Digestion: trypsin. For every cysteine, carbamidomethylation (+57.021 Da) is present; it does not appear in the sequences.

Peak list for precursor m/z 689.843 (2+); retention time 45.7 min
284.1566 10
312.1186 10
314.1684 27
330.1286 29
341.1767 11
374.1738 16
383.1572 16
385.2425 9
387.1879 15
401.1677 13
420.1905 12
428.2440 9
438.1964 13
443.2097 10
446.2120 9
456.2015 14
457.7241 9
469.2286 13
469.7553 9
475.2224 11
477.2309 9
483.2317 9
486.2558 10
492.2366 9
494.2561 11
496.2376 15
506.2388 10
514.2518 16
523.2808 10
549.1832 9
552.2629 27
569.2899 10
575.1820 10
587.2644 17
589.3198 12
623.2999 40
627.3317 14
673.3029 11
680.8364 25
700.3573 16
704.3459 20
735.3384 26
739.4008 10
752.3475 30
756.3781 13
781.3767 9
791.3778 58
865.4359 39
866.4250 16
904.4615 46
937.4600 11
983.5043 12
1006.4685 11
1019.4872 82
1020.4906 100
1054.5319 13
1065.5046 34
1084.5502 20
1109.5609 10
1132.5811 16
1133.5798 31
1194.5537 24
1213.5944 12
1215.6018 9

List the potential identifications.
ALEEALEAKEEF
ID confidence: 0.99

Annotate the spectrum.
y4+ 552.26, y5+ 623.30, y6+ 752.35, y7+ 865.44, y9+ 1065.50, y10+ 1194.55, b3+ 314.17, b4+ 443.21, b5+ 514.25, b6+ 627.33, b7+ 756.38, b10+ 1084.55, b11+ 1213.59, b5-H2O+ 496.24, a5+ 486.26, parent-H2O++ 680.84, internal-EEA-H2O 312.12, internal-EEA 330.13, internal-KEE 387.19